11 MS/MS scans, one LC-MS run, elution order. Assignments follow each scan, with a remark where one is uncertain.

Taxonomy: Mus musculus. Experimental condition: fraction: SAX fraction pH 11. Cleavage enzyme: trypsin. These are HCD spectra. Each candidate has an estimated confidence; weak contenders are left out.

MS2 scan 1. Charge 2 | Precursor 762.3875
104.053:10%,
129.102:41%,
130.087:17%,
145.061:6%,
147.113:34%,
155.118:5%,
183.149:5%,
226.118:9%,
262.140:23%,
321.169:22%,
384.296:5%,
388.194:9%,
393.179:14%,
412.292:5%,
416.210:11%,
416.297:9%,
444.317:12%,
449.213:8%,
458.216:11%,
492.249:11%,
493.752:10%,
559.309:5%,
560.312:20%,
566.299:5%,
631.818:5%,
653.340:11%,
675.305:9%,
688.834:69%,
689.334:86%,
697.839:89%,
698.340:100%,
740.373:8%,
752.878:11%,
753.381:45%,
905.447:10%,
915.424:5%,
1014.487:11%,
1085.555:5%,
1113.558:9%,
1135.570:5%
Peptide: SGSRGTERTVVMDK at M+1 (confidence 99%)
Bond coverage: 8 of 13
Interpreted peaks:
104.053:10% [imm M],
129.102:41% [y1-H2O],
130.087:17% [y1-NH3],
145.061:6% [b2],
147.113:34% [y1],
155.118:5% [?],
183.149:5% [?],
226.118:9% [?],
262.140:23% [y2],
321.169:22% [?],
384.296:5% [?],
388.194:9% [b4],
393.179:14% [y3],
412.292:5% [?],
416.210:11% [b8^2],
416.297:9% [?],
444.317:12% [?],
449.213:8% [?],
458.216:11% [b9-NH3^2],
492.249:11% [y4],
493.752:10% [?],
559.309:5% [?],
560.312:20% [?],
566.299:5% [?],
631.818:5% [?],
653.340:11% [?],
675.305:9% [b7],
688.834:69% [b13^2],
689.334:86% [b13^2 isotope],
697.839:89% [?],
698.340:100% [?],
740.373:8% [?],
752.878:11% [precursor-H2O^2],
753.381:45% [precursor-H2O^2 isotope],
905.447:10% [?],
915.424:5% [b9-NH3],
1014.487:11% [b10-NH3],
1085.555:5% [?],
1113.558:9% [b11-NH3],
1135.570:5% [y10]

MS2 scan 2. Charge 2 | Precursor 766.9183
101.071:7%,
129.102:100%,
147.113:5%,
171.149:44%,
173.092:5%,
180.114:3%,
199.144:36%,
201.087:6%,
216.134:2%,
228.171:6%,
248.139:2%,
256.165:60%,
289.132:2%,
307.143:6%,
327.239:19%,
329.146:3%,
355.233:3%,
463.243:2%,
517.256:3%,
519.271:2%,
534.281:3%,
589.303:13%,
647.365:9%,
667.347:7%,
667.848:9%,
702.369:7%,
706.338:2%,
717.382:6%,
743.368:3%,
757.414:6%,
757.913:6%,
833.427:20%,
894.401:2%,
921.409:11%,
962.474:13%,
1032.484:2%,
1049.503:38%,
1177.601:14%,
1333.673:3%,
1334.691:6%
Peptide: VVGVKSEGEIARC(+57.02)K at M+1 (confidence 99%)
Bond coverage: 11 of 13
Interpreted peaks:
101.071:7% [?],
129.102:100% [y1-H2O],
147.113:5% [y1],
171.149:44% [a2],
173.092:5% [?],
180.114:3% [?],
199.144:36% [b2],
201.087:6% [?],
216.134:2% [int(KS)],
228.171:6% [a3],
248.139:2% [?],
256.165:60% [b3],
289.132:2% [y2-H2O],
307.143:6% [y2],
327.239:19% [a4],
329.146:3% [?],
355.233:3% [b4],
463.243:2% [y3],
517.256:3% [y4-NH3],
519.271:2% [?],
534.281:3% [y4],
589.303:13% [y10^2],
647.365:9% [y5],
667.347:7% [y12^2],
667.848:9% [y12^2 isotope],
702.369:7% [?],
706.338:2% [?],
717.382:6% [?],
743.368:3% [?],
757.414:6% [precursor-H2O^2],
757.913:6% [precursor-H2O^2 isotope],
833.427:20% [y7],
894.401:2% [?],
921.409:11% [?],
962.474:13% [y8],
1032.484:2% [y9-NH3],
1049.503:38% [y9],
1177.601:14% [y10],
1333.673:3% [?],
1334.691:6% [?]

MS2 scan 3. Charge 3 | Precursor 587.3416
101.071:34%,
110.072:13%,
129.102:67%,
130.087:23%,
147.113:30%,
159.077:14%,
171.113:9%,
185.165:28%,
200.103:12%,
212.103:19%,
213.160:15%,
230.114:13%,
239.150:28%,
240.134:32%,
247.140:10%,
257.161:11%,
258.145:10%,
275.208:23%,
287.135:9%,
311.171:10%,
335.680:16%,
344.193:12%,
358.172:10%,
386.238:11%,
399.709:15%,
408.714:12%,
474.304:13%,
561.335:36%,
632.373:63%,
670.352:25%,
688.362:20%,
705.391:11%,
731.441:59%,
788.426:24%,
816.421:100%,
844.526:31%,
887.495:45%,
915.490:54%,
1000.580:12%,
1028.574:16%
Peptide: VRTTETQVLVASAQKK at M+1 (confidence 99%)
Bond coverage: 9 of 15
Interpreted peaks:
101.071:34% [imm Q],
110.072:13% [?],
129.102:67% [y1-H2O],
130.087:23% [y1-NH3],
147.113:30% [y1],
159.077:14% [int(AS)],
171.113:9% [int(VA)],
185.165:28% [int(VL-CO)],
200.103:12% [int(AQ)],
212.103:19% [int(TQ-H2O)],
213.160:15% [int(VL)],
230.114:13% [int(TQ)],
239.150:28% [b2-NH3],
240.134:32% [int(VAS-H2O)],
247.140:10% [?],
257.161:11% [int(QK)],
258.145:10% [int(VAS)],
275.208:23% [y2],
287.135:9% [int(SAQ)],
311.171:10% [?],
335.680:16% [b6-H2O^2],
344.193:12% [?],
358.172:10% [int(ASAQ)],
386.238:11% [y3-NH3],
399.709:15% [b7-H2O^2],
408.714:12% [b7^2],
474.304:13% [y4],
561.335:36% [y5],
632.373:63% [y6],
670.352:25% [b6-H2O],
688.362:20% [b6],
705.391:11% [?],
731.441:59% [y7],
788.426:24% [a7],
816.421:100% [b7],
844.526:31% [y8],
887.495:45% [a8],
915.490:54% [b8],
1000.580:12% [a9],
1028.574:16% [b9]

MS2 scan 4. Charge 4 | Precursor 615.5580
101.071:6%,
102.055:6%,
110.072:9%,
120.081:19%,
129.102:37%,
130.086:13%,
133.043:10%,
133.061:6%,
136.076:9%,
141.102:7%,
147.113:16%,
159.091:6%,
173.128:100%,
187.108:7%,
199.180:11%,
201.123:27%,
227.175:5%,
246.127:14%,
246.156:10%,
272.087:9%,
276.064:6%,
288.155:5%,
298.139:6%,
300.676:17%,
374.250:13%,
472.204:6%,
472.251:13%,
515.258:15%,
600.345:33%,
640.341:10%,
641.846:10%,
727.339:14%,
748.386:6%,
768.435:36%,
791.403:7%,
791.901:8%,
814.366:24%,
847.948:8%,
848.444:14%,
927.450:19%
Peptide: SLSSDC(+57.02)ILSPDARATDPAPEARK at M+2 (confidence 90%)
Bond coverage: 9 of 22
Interpreted peaks:
101.071:6% [?],
102.055:6% [imm E],
110.072:9% [?],
120.081:19% [?],
129.102:37% [y1-H2O],
130.086:13% [y1-NH3],
133.043:10% [imm C(cam)],
133.061:6% [?],
136.076:9% [?],
141.102:7% [?],
147.113:16% [y1],
159.091:6% [?],
173.128:100% [a2],
187.108:7% [?],
199.180:11% [int(IL-CO)],
201.123:27% [b2],
227.175:5% [int(IL)],
246.127:14% [?],
246.156:10% [?],
272.087:9% [?],
276.064:6% [int(DC(+57.02))],
288.155:5% [b3],
298.139:6% [int(APE)],
300.676:17% [y5^2],
374.250:13% [y3],
472.204:6% [b5-H2O],
472.251:13% [?],
515.258:15% [?],
600.345:33% [y5],
640.341:10% [?],
641.846:10% [y12^2],
727.339:14% [?],
748.386:6% [?],
768.435:36% [y7],
791.403:7% [y15^2],
791.901:8% [y15^2 isotope],
814.366:24% [?],
847.948:8% [y16^2],
848.444:14% [y16^2 isotope],
927.450:19% [?]

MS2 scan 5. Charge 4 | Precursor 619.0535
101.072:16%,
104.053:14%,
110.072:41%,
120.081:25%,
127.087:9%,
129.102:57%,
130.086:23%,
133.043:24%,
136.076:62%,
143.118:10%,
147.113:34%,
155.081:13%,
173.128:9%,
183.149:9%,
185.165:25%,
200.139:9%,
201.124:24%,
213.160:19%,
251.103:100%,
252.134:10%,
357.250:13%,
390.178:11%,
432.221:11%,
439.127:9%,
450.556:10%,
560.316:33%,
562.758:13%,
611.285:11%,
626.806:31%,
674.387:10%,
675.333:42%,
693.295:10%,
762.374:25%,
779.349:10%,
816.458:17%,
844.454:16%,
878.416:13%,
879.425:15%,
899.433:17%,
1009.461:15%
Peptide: DYC(+57.02)IARVMLPPGAQHSDERGAK at M+2 (confidence 99%)
Bond coverage: 10 of 21
Interpreted peaks:
101.072:16% [imm Q],
104.053:14% [imm M],
110.072:41% [imm H],
120.081:25% [?],
127.087:9% [int(PG-CO)],
129.102:57% [y1-H2O],
130.086:23% [y1-NH3],
133.043:24% [imm C(cam)],
136.076:62% [imm Y],
143.118:10% [?],
147.113:34% [y1],
155.081:13% [int(PG)],
173.128:9% [?],
183.149:9% [?],
185.165:25% [?],
200.139:9% [y2-H2O],
201.124:24% [y2-NH3],
213.160:19% [?],
251.103:100% [a2],
252.134:10% [int(PPG)],
357.250:13% [?],
390.178:11% [b6^2],
432.221:11% [?],
439.127:9% [b3],
450.556:10% [y13^3],
560.316:33% [y5],
562.758:13% [?],
611.285:11% [?],
626.806:31% [y12^2],
674.387:10% [?],
675.333:42% [?],
693.295:10% [?],
762.374:25% [y7],
779.349:10% [b6],
816.458:17% [?],
844.454:16% [?],
878.416:13% [b7],
879.425:15% [b7 isotope],
899.433:17% [y8],
1009.461:15% [b8]

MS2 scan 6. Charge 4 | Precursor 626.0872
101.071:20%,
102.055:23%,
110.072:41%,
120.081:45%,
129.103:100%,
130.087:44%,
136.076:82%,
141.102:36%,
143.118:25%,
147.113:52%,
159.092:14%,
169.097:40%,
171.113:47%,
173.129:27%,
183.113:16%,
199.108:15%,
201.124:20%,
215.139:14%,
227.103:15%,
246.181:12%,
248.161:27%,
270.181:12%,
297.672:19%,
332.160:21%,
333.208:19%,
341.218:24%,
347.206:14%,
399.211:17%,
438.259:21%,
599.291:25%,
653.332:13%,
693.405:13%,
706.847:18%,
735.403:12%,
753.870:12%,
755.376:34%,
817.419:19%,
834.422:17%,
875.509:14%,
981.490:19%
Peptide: KVTH(+57.02)AVVTVPAYFNDAQRQATK (confidence 20%); else (+57.02)-KVTHAVVTVPAYFNDAQRQATK (confidence 10%); else K(+57.02)VTHAVVTVPAYFNDAQRQATK (confidence 5%)
The site of the modification is ambiguous.
Interpreted peaks for the leading candidate:
101.071:20% [imm Q],
102.055:23% [?],
110.072:41% [imm H],
120.081:45% [imm F],
129.103:100% [y1-H2O],
130.087:44% [y1-NH3],
136.076:82% [imm Y],
141.102:36% [int(PA-CO)],
143.118:25% [int(AV-CO)],
147.113:52% [y1],
159.092:14% [?],
169.097:40% [int(PA)],
171.113:47% [int(AV)],
173.129:27% [int(VT-CO)],
183.113:16% [int(VT-H2O)],
199.108:15% [?],
201.124:20% [int(VT)],
215.139:14% [?],
227.103:15% [?],
246.181:12% [?],
248.161:27% [y2],
270.181:12% [int(AVV)],
297.672:19% [b5^2],
332.160:21% [int(PAY)],
333.208:19% [?],
341.218:24% [?],
347.206:14% [b6^2],
399.211:17% [?],
438.259:21% [b8-H2O^2],
599.291:25% [?],
653.332:13% [?],
693.405:13% [b6],
706.847:18% [y12^2],
735.403:12% [?],
753.870:12% [?],
755.376:34% [y13^2],
817.419:19% [?],
834.422:17% [?],
875.509:14% [b8-H2O],
981.490:19% [?]

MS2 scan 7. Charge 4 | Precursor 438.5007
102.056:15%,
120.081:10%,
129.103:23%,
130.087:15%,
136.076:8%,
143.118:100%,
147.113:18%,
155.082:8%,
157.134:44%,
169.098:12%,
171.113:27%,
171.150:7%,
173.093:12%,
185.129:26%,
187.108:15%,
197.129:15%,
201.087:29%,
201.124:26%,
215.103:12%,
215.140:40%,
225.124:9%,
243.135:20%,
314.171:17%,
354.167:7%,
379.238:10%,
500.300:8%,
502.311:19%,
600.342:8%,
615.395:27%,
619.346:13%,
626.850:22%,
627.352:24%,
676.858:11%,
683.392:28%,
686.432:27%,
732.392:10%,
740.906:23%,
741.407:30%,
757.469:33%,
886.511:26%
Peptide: AVVDLNGRYFGGRVVK at M+1 (confidence 90%)
Bond coverage: 6 of 15
Interpreted peaks:
102.056:15% [?],
120.081:10% [imm F],
129.103:23% [y1-H2O],
130.087:15% [y1-NH3],
136.076:8% [imm Y],
143.118:100% [a2],
147.113:18% [y1],
155.082:8% [?],
157.134:44% [?],
169.098:12% [?],
171.113:27% [b2],
171.150:7% [?],
173.093:12% [?],
185.129:26% [?],
187.108:15% [?],
197.129:15% [?],
201.087:29% [?],
201.124:26% [?],
215.103:12% [?],
215.140:40% [?],
225.124:9% [?],
243.135:20% [?],
314.171:17% [int(VVD)],
354.167:7% [?],
379.238:10% [?],
500.300:8% [?],
502.311:19% [?],
600.342:8% [?],
615.395:27% [y6],
619.346:13% [?],
626.850:22% [y11^2],
627.352:24% [y11^2 isotope],
676.858:11% [?],
683.392:28% [y12^2],
686.432:27% [?],
732.392:10% [y13-NH3^2],
740.906:23% [y13^2],
741.407:30% [y13^2 isotope],
757.469:33% [?],
886.511:26% [?]

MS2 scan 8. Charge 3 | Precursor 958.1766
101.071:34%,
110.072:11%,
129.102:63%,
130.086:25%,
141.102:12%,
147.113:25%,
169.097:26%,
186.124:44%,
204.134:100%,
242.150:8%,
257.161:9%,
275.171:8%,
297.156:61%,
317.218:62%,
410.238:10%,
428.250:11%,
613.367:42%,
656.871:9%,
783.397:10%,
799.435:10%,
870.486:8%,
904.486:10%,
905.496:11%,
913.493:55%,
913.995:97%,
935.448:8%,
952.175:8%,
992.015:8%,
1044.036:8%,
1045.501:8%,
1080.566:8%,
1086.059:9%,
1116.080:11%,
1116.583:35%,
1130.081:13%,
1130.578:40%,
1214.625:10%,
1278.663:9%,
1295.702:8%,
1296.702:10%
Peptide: ELNTLRVTRSAAPSTLDSSSTAPAQLGK at M+1 (confidence 90%)
Bond coverage: 8 of 27
Interpreted peaks:
101.071:34% [imm Q],
110.072:11% [?],
129.102:63% [y1-H2O],
130.086:25% [y1-NH3],
141.102:12% [int(AP-CO)],
147.113:25% [y1],
169.097:26% [int(AP)],
186.124:44% [y2-H2O],
204.134:100% [y2],
242.150:8% [int(QL)],
257.161:9% [?],
275.171:8% [?],
297.156:61% [int(PAQ)],
317.218:62% [y3],
410.238:10% [int(PAQL)],
428.250:11% [y4-NH3],
613.367:42% [y6],
656.871:9% [b12^2],
783.397:10% [?],
799.435:10% [b15^2],
870.486:8% [?],
904.486:10% [b17-H2O^2],
905.496:11% [?],
913.493:55% [b17^2],
913.995:97% [b17^2 isotope],
935.448:8% [?],
952.175:8% [precursor-NH3^3],
992.015:8% [b19-NH3^2],
1044.036:8% [b20^2],
1045.501:8% [?],
1080.566:8% [?],
1086.059:9% [b21-NH3^2],
1116.080:11% [?],
1116.583:35% [?],
1130.081:13% [b22^2],
1130.578:40% [b22^2 isotope],
1214.625:10% [?],
1278.663:9% [?],
1295.702:8% [b12-NH3],
1296.702:10% [b12-NH3 isotope]

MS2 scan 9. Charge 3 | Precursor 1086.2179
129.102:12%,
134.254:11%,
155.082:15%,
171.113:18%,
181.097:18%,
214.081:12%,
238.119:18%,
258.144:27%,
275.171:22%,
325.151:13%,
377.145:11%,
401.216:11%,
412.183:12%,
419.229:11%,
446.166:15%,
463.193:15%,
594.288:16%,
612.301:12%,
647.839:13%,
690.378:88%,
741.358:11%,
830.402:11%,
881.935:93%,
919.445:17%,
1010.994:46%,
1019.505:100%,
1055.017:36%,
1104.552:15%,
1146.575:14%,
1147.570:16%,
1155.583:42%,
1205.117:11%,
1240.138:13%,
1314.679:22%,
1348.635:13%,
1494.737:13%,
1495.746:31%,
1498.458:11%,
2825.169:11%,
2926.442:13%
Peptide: SSGPTSLFAVTVAPPGARQGQQQAGGDGKTEQK at M+1 (confidence 60%)
Interpreted peaks:
129.102:12% [y1-H2O],
134.254:11% [?],
155.082:15% [int(GP)],
171.113:18% [int(AV)],
181.097:18% [?],
214.081:12% [b3-H2O],
238.119:18% [?],
258.144:27% [y2-NH3],
275.171:22% [y2],
325.151:13% [?],
377.145:11% [?],
401.216:11% [?],
412.183:12% [b5-H2O],
419.229:11% [int(SLFA)],
446.166:15% [?],
463.193:15% [?],
594.288:16% [?],
612.301:12% [b7-H2O],
647.839:13% [?],
690.378:88% [y6],
741.358:11% [?],
830.402:11% [b9-H2O],
881.935:93% [?],
919.445:17% [y9],
1010.994:46% [y20-NH3^2],
1019.505:100% [y20^2],
1055.017:36% [y21^2],
1104.552:15% [y22^2],
1146.575:14% [y23-NH3^2],
1147.570:16% [?],
1155.583:42% [?],
1205.117:11% [?],
1240.138:13% [y25^2],
1314.679:22% [?],
1348.635:13% [?],
1494.737:13% [?],
1495.746:31% [?],
1498.458:11% [?],
2825.169:11% [?],
2926.442:13% [?]

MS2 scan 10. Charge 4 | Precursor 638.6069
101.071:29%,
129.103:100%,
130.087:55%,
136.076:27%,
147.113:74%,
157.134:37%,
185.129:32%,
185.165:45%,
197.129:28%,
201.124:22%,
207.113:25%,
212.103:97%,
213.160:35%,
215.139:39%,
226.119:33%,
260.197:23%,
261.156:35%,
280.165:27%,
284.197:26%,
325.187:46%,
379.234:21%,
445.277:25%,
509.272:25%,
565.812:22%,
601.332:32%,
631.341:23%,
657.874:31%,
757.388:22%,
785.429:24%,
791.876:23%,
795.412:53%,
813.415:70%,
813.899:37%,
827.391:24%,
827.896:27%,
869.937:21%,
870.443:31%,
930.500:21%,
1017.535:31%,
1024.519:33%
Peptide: ELQRQASPNIVIALSGNKADLANK at M+1 (confidence 90%)
Bond coverage: 11 of 23
Interpreted peaks:
101.071:29% [imm Q],
129.103:100% [y1-H2O],
130.087:55% [y1-NH3],
136.076:27% [?],
147.113:74% [y1],
157.134:37% [?],
185.129:32% [?],
185.165:45% [?],
197.129:28% [?],
201.124:22% [?],
207.113:25% [?],
212.103:97% [?],
213.160:35% [?],
215.139:39% [a2],
226.119:33% [?],
260.197:23% [?],
261.156:35% [y2],
280.165:27% [?],
284.197:26% [int(VIA)],
325.187:46% [int(PNI)],
379.234:21% [?],
445.277:25% [y4],
509.272:25% [y10^2],
565.812:22% [y11^2],
601.332:32% [y12^2],
631.341:23% [y6],
657.874:31% [y13^2],
757.388:22% [?],
785.429:24% [a7],
791.876:23% [?],
795.412:53% [b7-H2O],
813.415:70% [b7],
813.899:37% [?],
827.391:24% [?],
827.896:27% [?],
869.937:21% [?],
870.443:31% [?],
930.500:21% [y9],
1017.535:31% [y10],
1024.519:33% [b9]

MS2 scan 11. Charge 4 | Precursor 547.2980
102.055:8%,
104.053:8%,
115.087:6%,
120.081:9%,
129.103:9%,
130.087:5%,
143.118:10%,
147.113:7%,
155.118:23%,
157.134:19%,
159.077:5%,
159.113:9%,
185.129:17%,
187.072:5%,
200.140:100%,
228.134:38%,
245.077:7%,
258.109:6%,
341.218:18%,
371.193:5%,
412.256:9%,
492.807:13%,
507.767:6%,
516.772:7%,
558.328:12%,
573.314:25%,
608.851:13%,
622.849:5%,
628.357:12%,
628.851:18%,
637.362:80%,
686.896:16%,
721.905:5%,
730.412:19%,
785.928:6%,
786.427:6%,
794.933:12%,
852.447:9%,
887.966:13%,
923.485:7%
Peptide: (+57.02)-GILAADESVGTMGNRLQRIK (confidence 70%)
Interpreted peaks:
102.055:8% [imm E],
104.053:8% [imm M],
115.087:6% [?],
120.081:9% [?],
129.103:9% [y1-H2O],
130.087:5% [y1-NH3],
143.118:10% [?],
147.113:7% [y1],
155.118:23% [?],
157.134:19% [int(LA-CO)],
159.077:5% [int(GT)],
159.113:9% [?],
185.129:17% [int(LA)],
187.072:5% [int(AD)],
200.140:100% [a2],
228.134:38% [b2],
245.077:7% [int(DE)],
258.109:6% [int(AAD)],
341.218:18% [b3],
371.193:5% [int(LAAD)],
412.256:9% [b4],
492.807:13% [y8^2],
507.767:6% [?],
516.772:7% [?],
558.328:12% [y9^2],
573.314:25% [?],
608.851:13% [y10^2],
622.849:5% [?],
628.357:12% [y11-H2O^2],
628.851:18% [y11-NH3^2],
637.362:80% [y11^2],
686.896:16% [y12^2],
721.905:5% [y13-NH3^2],
730.412:19% [y13^2],
785.928:6% [y14-H2O^2],
786.427:6% [y14-NH3^2],
794.933:12% [y14^2],
852.447:9% [y15^2],
887.966:13% [y16^2],
923.485:7% [y17^2]